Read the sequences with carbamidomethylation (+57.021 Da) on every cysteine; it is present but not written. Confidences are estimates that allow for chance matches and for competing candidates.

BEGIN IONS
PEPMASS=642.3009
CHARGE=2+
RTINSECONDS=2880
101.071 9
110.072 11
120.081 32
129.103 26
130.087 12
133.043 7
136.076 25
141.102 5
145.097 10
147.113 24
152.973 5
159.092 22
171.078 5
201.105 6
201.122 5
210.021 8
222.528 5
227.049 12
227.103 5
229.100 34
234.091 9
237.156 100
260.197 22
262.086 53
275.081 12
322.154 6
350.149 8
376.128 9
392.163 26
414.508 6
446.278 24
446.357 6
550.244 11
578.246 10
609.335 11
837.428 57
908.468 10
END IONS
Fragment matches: {"y1-H2O": 129.10, "y1-NH3": 130.09, "C(cam) immonium": 133.04, "Y immonium": 136.08, "y1": 147.11, "W immonium": 159.09, "internal PM-CO": 201.11, "internal PM": 229.10, "a2": 234.09, "y2": 260.20, "b2": 262.09, "internal CN": 275.08, "internal YW-CO": 322.15, "internal YW": 350.15, "b3": 376.13, "internal PMY": 392.16, "y3": 446.28, "internal PMYW": 578.25, "y4": 609.34, "y6": 837.43, "y7": 908.47}
Proposed sequence: TCNAPMYWLK, 99%
Mods: only the fixed ones
Formula: C58H86N14O15S2
Calculated mass: 1282.5839 Da
Precursor mass error: +2.6 ppm
Share of listed intensity explained: 64%
Measured neutral mass: 1282.587 Da
Order taken from the database: T1-C2, P5-M6

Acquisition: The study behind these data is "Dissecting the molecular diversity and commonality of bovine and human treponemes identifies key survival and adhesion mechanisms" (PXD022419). Sample details: organism: Treponema pedis; material: cell pellet. Proteins were cut into peptides with trypsin. Analysis was carried out on Q Exactive.